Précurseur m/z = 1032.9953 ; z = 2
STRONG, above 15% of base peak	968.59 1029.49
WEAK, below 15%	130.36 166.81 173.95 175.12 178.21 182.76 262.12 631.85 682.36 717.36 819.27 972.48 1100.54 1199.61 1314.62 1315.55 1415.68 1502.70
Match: FNTSLSTDVAGSPAPSQTER
Chance of being right: 99%
Close rivals: none close
PTMs: none; Elemental formula: C86H137N25O34; Precursor mass error: +0.0 ppm; Matched intensity: 37%; Bond coverage: 10 of 19; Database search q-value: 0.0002; From protein: PAS domain-containing serine/threonine-protein kinase-like (LOC113496595, A0A7E5VTJ9); Position in protein: 135-154; Organism: Trichoplusia ni
Peak identities:
| m/z | ion |
|---|---|
| 175.12 | y1 |
| 262.12 | b2 |
| 717.36 | y6 |
| 972.48 | y9 |
| 1029.49 | y10 |
| 1100.54 | y11 |
| 1199.61 | y12 |
| 1314.62 | y13 |
| 1415.68 | y14 |
| 1502.70 | y15 |

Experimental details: The study covers Spodoptera frugiperda and Trichoplusia ni. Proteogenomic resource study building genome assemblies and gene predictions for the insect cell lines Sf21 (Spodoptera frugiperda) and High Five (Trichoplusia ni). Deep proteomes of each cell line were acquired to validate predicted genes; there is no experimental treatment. Conditions of this sample: strain: High Five; material: cells; extract: tryptic peptides, high pH reversed-phase prefractionated; method: MaxQuant Andromeda peak list, HCD FTMS. Enzymatic digestion was performed using trypsin. Where isotope peaks gave a fragment's charge, it was converted to its singly charged m/z.